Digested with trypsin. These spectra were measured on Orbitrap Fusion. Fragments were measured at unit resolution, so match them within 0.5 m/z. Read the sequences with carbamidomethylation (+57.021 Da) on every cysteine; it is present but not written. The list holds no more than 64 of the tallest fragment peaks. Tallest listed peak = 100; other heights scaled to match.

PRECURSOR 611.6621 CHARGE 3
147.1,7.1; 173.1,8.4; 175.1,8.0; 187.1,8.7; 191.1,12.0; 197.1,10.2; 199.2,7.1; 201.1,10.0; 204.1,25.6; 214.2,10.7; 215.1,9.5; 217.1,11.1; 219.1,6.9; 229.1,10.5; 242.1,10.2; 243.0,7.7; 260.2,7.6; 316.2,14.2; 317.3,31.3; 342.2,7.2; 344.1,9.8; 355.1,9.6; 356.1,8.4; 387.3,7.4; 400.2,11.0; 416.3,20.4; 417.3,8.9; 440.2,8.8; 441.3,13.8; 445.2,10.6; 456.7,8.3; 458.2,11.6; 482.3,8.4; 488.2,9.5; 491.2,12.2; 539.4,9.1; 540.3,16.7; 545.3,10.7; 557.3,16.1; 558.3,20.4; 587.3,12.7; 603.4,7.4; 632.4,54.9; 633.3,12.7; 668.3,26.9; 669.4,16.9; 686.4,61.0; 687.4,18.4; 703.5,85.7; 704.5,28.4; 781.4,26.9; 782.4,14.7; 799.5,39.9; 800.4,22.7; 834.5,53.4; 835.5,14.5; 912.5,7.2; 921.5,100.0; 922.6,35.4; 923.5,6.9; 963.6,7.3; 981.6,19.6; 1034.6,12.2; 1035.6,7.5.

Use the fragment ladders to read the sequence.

With a charge of 3+, the precursor at m/z 611.6621 amounts to 1831.964 Da as a neutral molecule.

The y-ion series, read from the C-terminus, with a start of 19.018 (water plus a proton):
y1 147.1: +128.1 = K/Q
y2 204.1: +57.0 = G
y3 317.3: +113.2 = L/I
y4 416.3: +99.0 = V
y5 545.3: +129.0 = E
y6 632.4: +87.1 = S
y7 703.5: +71.1 = A
y8 834.5: +131.0 = M
y9 921.5: +87.0 = S
y10 1034.6: +113.1 = L/I
End of the y ladder to MH+: 798.4 = an unassigned stretch

From the N-terminus, the b series, with one proton (1.007) as its origin:
b2 242.1: +241.1 = a gap (could be K/Q + L/I, in either order)
b4 458.2: +216.1 = a gap (could be D + T, or E + S, in either order)
b5 557.3: +99.1 = V
b6 686.4: +129.1 = E
b7 799.5: +113.1 = L/I
b8 912.5: +113.0 = L/I

Combined: {241.1}{216.1}VELLSMASEVLG(K/Q). These steps give only the mass of each gap. I and L are not distinguished.

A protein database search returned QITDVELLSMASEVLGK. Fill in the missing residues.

241.1 = QI (calculated 241.143)
216.1 = TD (calculated 216.075)
The whole peptide comes to 1831.960 Da, against 1831.964 measured.

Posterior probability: 99%
Peaks accounted for: y9 921.5; y7 703.5; b6 686.4; y6 632.4; y8 834.5; b7 799.5; y9 isotope 922.6; y3 317.3; y7 isotope 704.5; b7-H2O 781.4; b6-H2O 668.3; y2 204.1; b7 isotope 800.4; y4 416.3; b9-H2O 981.6; b6 isotope 687.4; b5-NH3 540.3; b5 557.3; y8 isotope 835.5; b4-NH3 441.3; y6 isotope 633.3; y10 1034.6; b4 458.2; y5 545.3; a2 214.2; b2 242.1; b5-H2O 539.4; b4-H2O 440.2; b8^2 456.7; y10 isotope 1035.6; b8 912.5; y1 147.1